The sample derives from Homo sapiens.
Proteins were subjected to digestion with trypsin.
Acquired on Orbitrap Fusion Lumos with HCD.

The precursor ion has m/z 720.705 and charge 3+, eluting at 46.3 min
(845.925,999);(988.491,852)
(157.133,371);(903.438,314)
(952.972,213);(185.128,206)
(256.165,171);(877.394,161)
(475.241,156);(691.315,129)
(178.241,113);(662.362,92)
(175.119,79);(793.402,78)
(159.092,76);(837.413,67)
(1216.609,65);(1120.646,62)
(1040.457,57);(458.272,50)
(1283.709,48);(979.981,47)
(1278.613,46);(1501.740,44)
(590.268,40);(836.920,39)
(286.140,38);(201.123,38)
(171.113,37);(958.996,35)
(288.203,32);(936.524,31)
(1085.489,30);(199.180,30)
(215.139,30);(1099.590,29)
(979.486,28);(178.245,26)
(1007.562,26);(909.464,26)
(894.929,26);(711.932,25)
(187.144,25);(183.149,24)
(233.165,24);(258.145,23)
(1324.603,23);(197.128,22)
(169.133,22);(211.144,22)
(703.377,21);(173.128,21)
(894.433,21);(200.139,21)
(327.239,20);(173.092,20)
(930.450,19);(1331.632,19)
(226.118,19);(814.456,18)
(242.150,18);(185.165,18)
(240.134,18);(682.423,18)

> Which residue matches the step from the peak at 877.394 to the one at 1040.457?
Gap: 163.063 | Match: tyrosine (Y) | Residue mass: 163.063

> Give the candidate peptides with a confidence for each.
AIAVDPIRGNLYWTDWNR - very strong, 99%

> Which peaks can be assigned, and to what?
[(175.12, "y_1"), (475.24, "y_3"), (590.27, "y_4"), (691.32, "y_5"), (877.39, "y_6"), (1040.46, "y_7"), (1324.60, "y_10"), (845.93, "y_13 2+"), (903.44, "y_14 2+"), (952.97, "y_15 2+"), (988.49, "y_16 2+"), (185.13, "b_2"), (256.17, "b_3"), (1007.56, "b_10"), (1120.65, "b_11"), (1283.71, "b_12"), (836.92, "y_13-H2O 2+"), (837.41, "y_13-NH3 2+"), (894.43, "y_14-H2O 2+"), (894.93, "y_14-NH3 2+"), (979.49, "y_16-H2O 2+"), (979.98, "y_16-NH3 2+"), (157.13, "a_2"), (171.11, "int(AV)"), (183.15, "int(PI-CO)"), (211.14, "int(PI)"), (286.14, "int(AVD)"), (159.09, "Imm-W")]

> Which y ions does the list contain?
y1, y3, y4, y5, y6, y7, y10, y13, y14, y15 and y16.

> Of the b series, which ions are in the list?
b2, b3, b10, b11 and b12.